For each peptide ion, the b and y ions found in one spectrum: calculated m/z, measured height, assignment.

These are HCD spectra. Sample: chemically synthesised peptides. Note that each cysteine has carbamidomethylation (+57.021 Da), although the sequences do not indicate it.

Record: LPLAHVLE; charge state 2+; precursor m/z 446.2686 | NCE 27
148.060	14	y(1)
211.144	8	b(2)
261.145	16	y(2)
266.666	1	b(5)^2+
316.200	21	b(6)^2+
360.213	1	y(3)
372.742	4	b(7)^2+
389.727	100	y(7)^2+
497.272	5	y(4)
532.324	10	b(5)
568.309	7	y(5)
631.393	32	b(6)
681.393	18	y(6)
744.477	5	b(7)
778.446	31	y(7)

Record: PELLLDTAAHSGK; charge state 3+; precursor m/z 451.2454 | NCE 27
147.113	7	y(1)
204.134	8	y(2)
214.616	15	y(4)^2+
227.103	90	b(2)
250.135	19	y(5)^2+
285.653	22	y(6)^2+
291.166	39	y(3)
336.177	58	y(7)^2+
340.187	79	b(3)
393.691	17	y(8)^2+
428.225	52	y(4)
450.233	33	y(9)^2+
453.271	75	b(4)
499.262	100	y(5)
506.775	32	y(10)^2+
531.285	5	b(10)^2+
563.317	35	y(11)^2+
566.355	27	b(5)
570.299	70	y(6)
574.801	1	b(11)^2+
603.312	3	b(12)^2+
627.838	17	y(12)^2+
671.347	55	y(7)
681.382	61	b(6)
782.429	12	b(7)
786.374	77	y(8)
853.467	4	b(8)
899.458	58	y(9)
1012.542	13	y(10)

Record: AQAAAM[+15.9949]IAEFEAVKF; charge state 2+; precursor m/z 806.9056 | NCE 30
166.086	24	y(1)
200.103	100	b(2)
271.140	88	b(3)
294.181	67	y(2)
342.177	29	b(4)
393.250	7	y(3)
413.214	13	b(5)
464.287	14	y(4)
560.250	16	b(6)
593.329	15	y(5)
673.334	9	b(7)
724.366	6	b(14)^2+
740.398	19	y(6)
744.371	9	b(8)
869.440	19	y(7)
873.413	8	b(9)
940.477	47	y(8)
1053.562	27	y(9)
1149.525	4	b(11)
1200.597	25	y(10)
1271.634	26	y(11)
1342.671	21	y(12)
1413.708	23	y(13)

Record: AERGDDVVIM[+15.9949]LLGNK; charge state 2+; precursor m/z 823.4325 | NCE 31
147.113	47	y(1)
261.156	48	y(2)
318.177	100	y(3)
357.188	20	b(3)
421.704	9	b(8)^2+
431.261	55	y(4)
478.246	39	b(9)^2+
529.237	32	b(5)
544.345	37	y(5)
551.763	83	b(10)^2+
608.306	12	b(11)^2+
644.263	93	b(6)
691.381	41	y(6)
723.393	17	y(13)^2+
743.332	45	b(7)
787.914	7	y(14)^2+
804.465	18	y(7)
842.400	92	b(8)
955.484	86	b(9)
1002.602	24	y(9)
1102.520	57	b(10)
1117.629	14	y(10)
1215.604	45	b(11)
1232.656	7	y(11)
1328.688	44	b(12)
1385.709	35	b(13)
1499.752	15	b(14)

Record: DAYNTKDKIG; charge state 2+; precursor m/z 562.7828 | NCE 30
187.071	68	b(2)
189.123	62	y(2)
350.135	24	b(3)
432.245	38	y(4)
468.725	29	b(8)^2+
469.751	100	y(8)^2+
505.269	50	y(9)^2+
525.267	94	b(9)^2+
560.340	35	y(5)
661.388	59	y(6)
775.431	74	y(7)
808.347	26	b(7)
936.442	88	b(8)
938.494	32	y(8)

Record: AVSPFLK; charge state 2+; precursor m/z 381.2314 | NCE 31
147.113	62	y(1)
171.113	84	b(2)
252.663	24	y(4)^2+
258.145	13	b(3)
260.197	100	y(2)
296.179	3	y(5)^2+
407.265	38	y(3)
504.318	56	y(4)
591.350	99	y(5)
690.419	4	y(6)